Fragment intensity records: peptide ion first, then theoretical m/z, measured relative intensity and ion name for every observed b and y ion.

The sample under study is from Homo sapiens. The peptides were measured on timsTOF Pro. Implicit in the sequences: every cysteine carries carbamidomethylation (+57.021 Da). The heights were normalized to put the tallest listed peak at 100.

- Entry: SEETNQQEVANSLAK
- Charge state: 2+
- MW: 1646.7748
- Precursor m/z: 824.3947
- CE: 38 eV
m/z  intensity  ion
217.082  69  b2
331.234  50  y3
346.124  100  b3
418.266  58  y4
447.172  31  b4
532.309  78  y5
603.346  66  y6
702.414  82  y7
817.332  86  b7
831.457  35  y8
946.375  54  b8
959.516  57  y9
1045.443  57  b9
1087.574  88  y10
1201.617  21  y11

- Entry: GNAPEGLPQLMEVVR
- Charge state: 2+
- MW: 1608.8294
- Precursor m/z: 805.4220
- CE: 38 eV
m/z  intensity  ion
243.109  52  b3
373.256  54  y3
633.339  43  y5
639.310  32  b7
746.423  57  y6
874.482  33  y7
971.534  100  y8
1141.640  58  y10
1270.682  29  y11
1367.735  35  y12
1435.725  19  b14

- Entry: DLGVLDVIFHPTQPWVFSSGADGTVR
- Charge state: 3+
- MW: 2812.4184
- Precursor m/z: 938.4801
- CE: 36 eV
m/z  intensity  ion
385.208  32  b4
432.257  43  y4
498.292  61  b5
547.283  53  y5
548.275  81  y11++
613.319  31  b6
618.321  52  y6
675.342  48  y7
689.841  85  y13++
712.388  44  b7
762.374  89  y8
825.472  28  b8
849.406  57  y9
972.540  27  b9
983.017  100  b17++
994.984  46  y18++
996.474  56  y10
1051.526  40  y19++
1109.599  32  b10
1158.574  72  y21++
1215.116  100  y22++
1220.103  75  b23++
1264.650  45  y23++
1293.161  52  y24++
1378.675  43  y13
1506.734  11  y14
1607.781  53  y15

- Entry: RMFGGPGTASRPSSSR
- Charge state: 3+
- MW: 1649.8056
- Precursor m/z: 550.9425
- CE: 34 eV
m/z  intensity  ion
267.138  19  y5++
288.149  9  b2
345.188  21  y6++
349.183  13  y3
402.695  34  b8++
424.223  15  y8++
435.217  12  b3
436.215  11  y4
438.213  9  b9++
492.239  14  b4
503.257  20  y10++
533.268  100  y5
549.260  45  b5
551.784  13  y11++
559.780  23  b11++
580.294  18  y12++
608.306  12  b12++
608.805  21  y13++
682.339  31  y14++
689.369  5  y6
695.338  15  b14++
703.334  36  b7
738.854  14  b15++
747.860  39  y15++
776.401  8  y7
804.382  15  b8
847.438  10  y8
875.419  17  b9
962.451  12  b10

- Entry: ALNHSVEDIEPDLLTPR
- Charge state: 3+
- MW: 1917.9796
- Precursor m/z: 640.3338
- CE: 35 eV
m/z  intensity  ion
272.172  78  y2
373.219  22  y3
436.230  58  b4
486.303  63  y4
523.262  49  b5
599.388  78  y5
622.331  100  b6
714.414  31  y6
751.373  45  b7
811.467  77  y7
866.400  68  b8
940.510  57  y8
979.484  29  b9
1108.527  44  b10

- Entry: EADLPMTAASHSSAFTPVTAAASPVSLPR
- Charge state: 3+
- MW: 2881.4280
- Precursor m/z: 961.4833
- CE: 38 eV
m/z  intensity  ion
429.198  55  b4
633.364  86  y13++
668.409  62  y6
683.888  69  y14++
755.441  71  y7
809.364  63  b16++
826.478  17  y8
829.376  100  b8
897.515  61  y9
907.425  44  b18++
957.949  63  b19++
968.552  41  y10
987.445  74  b10
993.467  56  b20++
1028.986  47  b21++
1069.600  47  y11
1108.020  95  b23++
1227.626  85  y25++
1265.721  36  y13
1298.568  22  b13
1617.721  37  b16

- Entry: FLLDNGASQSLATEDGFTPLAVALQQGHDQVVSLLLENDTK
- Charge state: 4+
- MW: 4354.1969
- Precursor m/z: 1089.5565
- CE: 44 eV
m/z  intensity  ion
489.271  82  b4
603.314  100  b5
606.273  89  y5
731.372  86  b7
818.404  75  b8
832.441  46  y7
834.434  89  y15++
1032.557  81  y9
1033.495  61  b10
1054.553  99  y19++
1104.087  71  y20++
1139.605  82  y21++
1244.674  11  y23++
1318.664  68  b13

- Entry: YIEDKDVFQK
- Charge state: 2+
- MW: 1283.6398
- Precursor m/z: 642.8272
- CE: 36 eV
m/z  intensity  ion
275.171  73  y2
422.240  89  y3
521.308  88  y4
764.346  79  b6
764.430  100  y6
863.415  51  b7
879.457  10  y7
1008.500  54  y8
1010.483  63  b8
1138.542  79  b9

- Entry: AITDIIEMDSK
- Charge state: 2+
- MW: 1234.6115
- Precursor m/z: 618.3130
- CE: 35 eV
m/z  intensity  ion
286.176  79  b3
401.203  55  b4
480.212  37  y4
609.255  100  y5
722.339  60  y6
835.423  48  y7
950.450  20  y8
1051.498  56  y9

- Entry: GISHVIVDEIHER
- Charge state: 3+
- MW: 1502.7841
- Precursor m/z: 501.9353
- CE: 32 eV
m/z  intensity  ion
221.114  52  y3++
304.162  50  y2
304.182  64  b6++
395.204  63  b4
441.220  50  y3
449.225  37  y7++
494.272  5  b5
554.305  35  y4
555.301  100  y9++
607.356  31  b6
665.344  63  b12++
667.347  40  y11++
683.347  31  y5
706.425  31  b7
798.374  26  y6
821.452  39  b8
897.442  37  y7
950.494  26  b9
1010.527  27  y8
1109.595  29  y9

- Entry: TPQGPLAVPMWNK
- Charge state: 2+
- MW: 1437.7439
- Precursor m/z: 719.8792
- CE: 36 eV
m/z  intensity  ion
578.276  44  y4
675.328  100  y5
764.430  30  b8
845.434  42  y7
992.523  23  b10
1055.571  5  y9
1112.592  22  y10

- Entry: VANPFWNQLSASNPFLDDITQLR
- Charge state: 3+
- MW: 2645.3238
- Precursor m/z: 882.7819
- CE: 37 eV
m/z  intensity  ion
285.156  69  b3
288.203  79  y2
382.208  58  b4
416.262  68  y3
517.309  85  y4
529.277  91  b5
609.330  100  y10++
630.393  63  y5
709.867  74  y12++
715.356  65  b6
745.420  48  y6
829.399  35  b7
860.447  65  y7
957.458  37  b8
966.495  36  y17++
973.531  67  y8
1070.542  7  b9
1120.600  67  y9
1157.574  21  b10
1181.595  22  y20++
1217.652  23  y10

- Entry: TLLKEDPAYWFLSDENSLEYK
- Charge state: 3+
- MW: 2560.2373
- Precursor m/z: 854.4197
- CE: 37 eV
m/z  intensity  ion
399.224  95  b7++
434.742  57  b8++
439.219  100  y3
516.274  68  b9++
552.303  48  y4
585.361  29  b5
609.314  59  b10++
639.335  23  y5
682.848  49  b11++
700.388  23  b6
753.378  43  y6
765.859  34  y12++
868.477  71  b8
882.420  44  y7
997.447  43  y8
1031.541  28  b9
1084.479  73  y9
1126.542  46  b19++
1174.060  46  y19++
1197.563  27  y10
1217.620  24  b10
1344.632  42  y11